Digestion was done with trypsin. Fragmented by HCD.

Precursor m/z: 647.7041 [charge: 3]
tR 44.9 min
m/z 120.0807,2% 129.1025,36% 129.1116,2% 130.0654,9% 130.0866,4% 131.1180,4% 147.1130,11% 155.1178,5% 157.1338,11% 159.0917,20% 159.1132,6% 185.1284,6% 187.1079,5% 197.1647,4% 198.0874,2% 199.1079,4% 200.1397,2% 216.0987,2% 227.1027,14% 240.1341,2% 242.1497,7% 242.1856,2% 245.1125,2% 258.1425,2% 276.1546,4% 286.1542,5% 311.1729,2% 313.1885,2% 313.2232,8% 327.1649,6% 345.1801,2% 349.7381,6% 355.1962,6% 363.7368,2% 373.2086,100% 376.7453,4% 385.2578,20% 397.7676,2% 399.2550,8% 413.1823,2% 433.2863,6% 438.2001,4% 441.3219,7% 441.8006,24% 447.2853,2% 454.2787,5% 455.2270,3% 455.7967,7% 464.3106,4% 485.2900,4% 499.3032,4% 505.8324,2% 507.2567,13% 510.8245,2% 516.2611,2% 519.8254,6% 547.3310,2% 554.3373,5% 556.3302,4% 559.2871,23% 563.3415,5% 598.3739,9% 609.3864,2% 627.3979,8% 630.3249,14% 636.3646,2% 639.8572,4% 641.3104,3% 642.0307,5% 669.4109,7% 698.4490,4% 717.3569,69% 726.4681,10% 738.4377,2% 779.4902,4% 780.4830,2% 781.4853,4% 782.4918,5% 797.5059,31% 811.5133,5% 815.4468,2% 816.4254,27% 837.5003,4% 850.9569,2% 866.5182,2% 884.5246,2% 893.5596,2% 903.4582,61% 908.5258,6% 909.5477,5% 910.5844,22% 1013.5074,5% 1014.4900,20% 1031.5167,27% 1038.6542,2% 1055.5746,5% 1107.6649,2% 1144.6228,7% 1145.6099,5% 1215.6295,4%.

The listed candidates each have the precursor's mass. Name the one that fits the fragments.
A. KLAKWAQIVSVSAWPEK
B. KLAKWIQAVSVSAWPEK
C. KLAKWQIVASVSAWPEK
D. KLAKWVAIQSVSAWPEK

Candidate D.

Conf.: high
Annotated peaks: 129.1025 y1-H2O, 130.0866 y1-NH3, 147.1130 y1, 157.1338 internal LA-CO, 159.0917 imm. W, 185.1284 internal LA, 187.1079 y3 2+, 198.0874 internal QS-H2O, 199.1079 internal PE-CO, 200.1397 internal AK, 216.0987 internal QS, 227.1027 internal PE, 242.1497 internal IQ, 242.1856 b2, 258.1425 y2-H2O, 276.1546 y2, 286.1542 internal WV, 313.1885 internal AIQ, 313.2232 b3, 355.1962 y3-H2O, 363.7368 b6 2+, 373.2086 y3, 399.2550 b7 2+, 413.1823 internal WPE, 441.3219 b4, 447.2853 b8-NH3 2+, 455.7967 b8 2+, 485.2900 internal AKWV, 499.3032 internal LAKW, 507.2567 y9-H2O 2+, 510.8245 b9-H2O 2+, 516.2611 y9 2+, 519.8254 b9 2+, 554.3373 b10-H2O 2+, 559.2871 y4, 563.3415 b10 2+, 609.3864 b5-H2O, 627.3979 b5, 630.3249 y5, 642.0307 parent-NH3 3+, 717.3569 y6, 726.4681 b6, 779.4902 b7-H2O, 780.4830 b7-NH3, 797.5059 b7, 816.4254 y7, 893.5596 b8-NH3, 903.4582 y8, 910.5844 b8, 1013.5074 y9-H2O, 1014.4900 y9-NH3, 1031.5167 y9, 1038.6542 b9, 1107.6649 b10-H2O, 1215.6295 y11